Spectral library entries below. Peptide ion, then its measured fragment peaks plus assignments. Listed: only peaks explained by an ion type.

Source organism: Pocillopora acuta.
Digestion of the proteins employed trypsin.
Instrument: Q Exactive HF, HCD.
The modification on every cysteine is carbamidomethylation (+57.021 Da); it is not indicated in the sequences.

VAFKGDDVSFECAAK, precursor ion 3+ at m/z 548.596
120.081	64	imm(F)
129.102	100	y(1)-H2O
130.086	25	y(1)-NH3
143.118	26	a(2)
147.113	38	y(1)
171.113	21	b(2)
200.139	13	y(2)-H2O
201.123	14	y(2)-NH3
218.150	12	y(2)
289.187	9	y(3)
449.218	19	y(4)
560.252	8	y(5)-H2O
578.259	43	y(5)
663.803	7	y(12)++
705.360	10	a(7)
725.327	32	y(6)
733.352	46	b(7)
812.358	46	y(7)
832.422	11	b(8)
1198.498	9	y(11)
Reliability: 99%

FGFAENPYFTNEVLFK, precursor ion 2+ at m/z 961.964
136.076	16	imm(Y)
147.113	14	y(1)
191.118	6	internal-FA-CO
201.087	13	internal-AE
205.097	21	b(2)
219.113	12	internal-FA
233.128	7	internal-PY-CO
244.092	10	internal-EN
261.123	11	internal-PY
276.134	15	internal-GFA
294.181	19	y(2)
315.130	10	internal-AEN
348.154	10	internal-FAE
352.165	38	b(3)
395.208	8	a(4)
405.176	12	internal-GFAE
407.265	18	y(3)
408.192	9	internal-PYF
423.202	10	b(4)
506.333	11	y(4)
524.251	11	a(5)
552.245	15	b(5)
629.332	8	y(10)++
635.384	7	y(5)
649.258	16	b(6)-NH3
666.282	8	b(6)
749.423	11	y(6)
752.322	19	internal-PYFTNE
850.472	25	y(7)
851.418	18	y(14)-NH3++
997.537	31	y(8)
1160.599	16	y(9)
1240.623	7	y(10)-NH3
1257.652	100	y(10)
1354.677	6	y(11)-NH3
1371.697	24	y(11)
1500.743	12	y(12)
1571.782	6	y(13)
Reliability: 90%

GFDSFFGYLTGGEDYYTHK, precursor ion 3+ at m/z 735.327
177.102	100	a(2)
187.144	7	internal-LT-CO
193.097	9	internal-GY-CO
197.128	6	internal-LT-H2O
203.067	8	internal-DS
205.097	35	b(2)
207.113	11	internal-SF-CO
215.139	12	internal-LT
221.092	10	internal-GY
235.106	8	internal-SF
239.114	6	internal-TH
263.103	7	internal-FD
266.161	7	y(2)-H2O
267.149	7	internal-FF-CO
284.171	16	y(2)
295.144	7	internal-FF
320.124	14	b(3)
332.125	15	internal-FDS-H2O
334.177	7	internal-GYL
350.133	9	internal-FDS
352.165	6	internal-FFG
368.160	20	internal-FGY
385.217	16	y(3)
389.143	8	b(4)-H2O
407.153	9	b(4)
548.285	14	y(4)
585.756	6	y(10)++
642.295	8	y(11)++
711.346	17	y(5)
752.344	6	y(13)++
825.876	6	y(14)++
826.371	18	y(6)
955.424	6	y(7)
1012.436	18	y(8)
1051.456	7	y(9)-H2O
1069.456	57	y(9)
1152.496	8	y(10)-H2O
1170.506	74	y(10)
1283.588	30	y(11)
1503.677	17	y(13)
Reliability: 99%